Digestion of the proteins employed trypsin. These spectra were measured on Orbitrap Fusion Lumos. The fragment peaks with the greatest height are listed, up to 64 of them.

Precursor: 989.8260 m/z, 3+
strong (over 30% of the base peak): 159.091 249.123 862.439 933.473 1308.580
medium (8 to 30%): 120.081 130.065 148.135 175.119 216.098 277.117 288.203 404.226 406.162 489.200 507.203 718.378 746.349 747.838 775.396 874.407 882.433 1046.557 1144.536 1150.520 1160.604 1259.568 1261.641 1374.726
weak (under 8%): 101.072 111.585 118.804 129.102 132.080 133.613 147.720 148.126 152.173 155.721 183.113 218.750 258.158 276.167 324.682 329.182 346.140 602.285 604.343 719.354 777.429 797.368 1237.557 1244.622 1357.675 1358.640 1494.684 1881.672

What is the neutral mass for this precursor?
Multiplying (m/z − 1.00728) by 3 gives a neutral mass of 2966.456 Da.

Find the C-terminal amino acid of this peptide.
Arginine, written R.

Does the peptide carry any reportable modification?
Yes. To report: carbamidomethylation on C4.

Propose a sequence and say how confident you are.
KENC(cam)TLQFESAWVLTNIASGNSLQTR
Confidence: very strong, 99%
Not ruled out: none in contention

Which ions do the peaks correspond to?
mz,ion
101.072,imm. Q
120.081,imm. F
159.091,imm. W
175.119,y1
216.098,internal TN
249.123,internal FE-28
258.158,y2-18
276.167,y2
277.117,internal FE
329.182,internal LTN
404.226,y3
604.343,y5
718.378,y6
746.349,b6
747.838,b12(2+)
775.396,y7
797.368,b13(2+)
862.439,y8
874.407,b7
933.473,y9
1046.557,y10
1150.520,b9
1160.604,y11
1237.557,b10
1244.622,y12-17
1261.641,y12
1308.580,b11
1374.726,y13
1494.684,b12